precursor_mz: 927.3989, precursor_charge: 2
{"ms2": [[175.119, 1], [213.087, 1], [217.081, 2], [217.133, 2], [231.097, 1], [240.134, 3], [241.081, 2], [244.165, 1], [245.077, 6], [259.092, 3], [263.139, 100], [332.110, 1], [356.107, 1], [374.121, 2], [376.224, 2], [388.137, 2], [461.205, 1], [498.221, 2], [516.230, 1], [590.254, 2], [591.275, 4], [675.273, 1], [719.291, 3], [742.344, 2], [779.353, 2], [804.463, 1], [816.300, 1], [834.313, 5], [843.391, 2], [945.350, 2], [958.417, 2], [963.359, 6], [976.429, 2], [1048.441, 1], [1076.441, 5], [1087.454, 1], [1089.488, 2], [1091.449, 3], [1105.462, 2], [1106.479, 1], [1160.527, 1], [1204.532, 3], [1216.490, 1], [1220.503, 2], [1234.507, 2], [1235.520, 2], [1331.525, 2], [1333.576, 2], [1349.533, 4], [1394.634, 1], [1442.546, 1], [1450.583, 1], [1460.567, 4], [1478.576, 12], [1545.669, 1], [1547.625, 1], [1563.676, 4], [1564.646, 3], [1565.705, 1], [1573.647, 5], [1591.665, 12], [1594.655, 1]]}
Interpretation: EEEKPFTDEEDEIPF
Probability: 99%
Competing matches: none
Precursor mass error: -3.1 ppm
Source protein: Single-stranded DNA-binding protein (ssb, O66475)
Measured neutral mass: 1852.783 Da
Annotated peaks: 217.081 int TD, 231.097 a2, 241.081 b2-H2O, 245.077 int DE, 259.092 b2, 263.139 y2, 356.107 int DEE-H2O, 374.121 int DEE, 376.224 y3, 388.137 b3, 461.205 int PFTD, 498.221 b4-H2O, 516.230 b4, 675.273 b11++, 719.291 int PFTDEE, 742.344 b6-H2O, 843.391 b7-H2O, 958.417 b8-H2O, 976.429 b8, 1076.441 y9-H2O, 1087.454 b9-H2O, 1105.462 b9, 1216.490 b10-H2O, 1234.507 b10, 1235.520 b10 isotope, 1331.525 b11-H2O, 1349.533 b11, 1450.583 a12, 1460.567 b12-H2O, 1478.576 b12, 1563.676 a13, 1573.647 b13-H2O, 1591.665 b13

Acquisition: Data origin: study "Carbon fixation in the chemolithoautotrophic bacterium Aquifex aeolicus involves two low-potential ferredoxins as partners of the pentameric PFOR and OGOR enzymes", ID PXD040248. The biological material was derived from Aquifex aeolicus. Sample details: strain: VF5; material: cells; medium: SME mineral medium with thiosulfate under H2/CO2; time: late exponential phase; extract: total protein extract (5% SDS), S-Trap digestion. Protease for the digest: trypsin. The measurements used Q Exactive as the mass spectrometer and HCD for fragmentation.